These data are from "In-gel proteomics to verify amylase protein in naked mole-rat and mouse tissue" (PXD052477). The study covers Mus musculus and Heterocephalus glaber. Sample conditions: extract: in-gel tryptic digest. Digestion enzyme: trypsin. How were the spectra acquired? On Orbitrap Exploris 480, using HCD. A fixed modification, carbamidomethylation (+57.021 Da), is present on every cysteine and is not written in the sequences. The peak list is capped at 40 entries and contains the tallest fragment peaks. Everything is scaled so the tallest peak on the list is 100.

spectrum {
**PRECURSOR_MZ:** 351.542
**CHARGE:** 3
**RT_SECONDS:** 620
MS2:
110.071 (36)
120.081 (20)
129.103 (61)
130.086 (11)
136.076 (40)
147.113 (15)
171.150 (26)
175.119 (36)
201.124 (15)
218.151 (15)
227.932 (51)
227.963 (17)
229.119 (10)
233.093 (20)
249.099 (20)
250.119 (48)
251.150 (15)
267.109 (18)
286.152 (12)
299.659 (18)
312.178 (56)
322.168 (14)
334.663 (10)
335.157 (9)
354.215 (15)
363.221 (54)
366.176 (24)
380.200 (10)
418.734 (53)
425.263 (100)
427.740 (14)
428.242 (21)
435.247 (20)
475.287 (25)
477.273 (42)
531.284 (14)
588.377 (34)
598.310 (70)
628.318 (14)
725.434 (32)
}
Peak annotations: y1 +K (147.113); y2 +A (218.151); y4 +EK (475.287); y5 +L (588.377); y6 +H (725.434); y6²⁺ (363.221); y7²⁺ +E (427.740); y8²⁺ +V (477.273); y1-H2O (129.103); y1-NH3 (130.086); y2-NH3 (201.124); y6-H2O²⁺ (354.215); y7-H2O²⁺ (418.734); a2 (171.150); int. VEH (366.176); imm(H) (110.071)
First choice: VVEHLEKAK
Match confidence: almost certain
Modified residues: none
Molecular formula: C47H81N13O14
Matched intensity: 41%
Bonds covered: 7 of 8
Measured neutral mass: 1051.604 Da
Residues the ladder does not order: E6-K7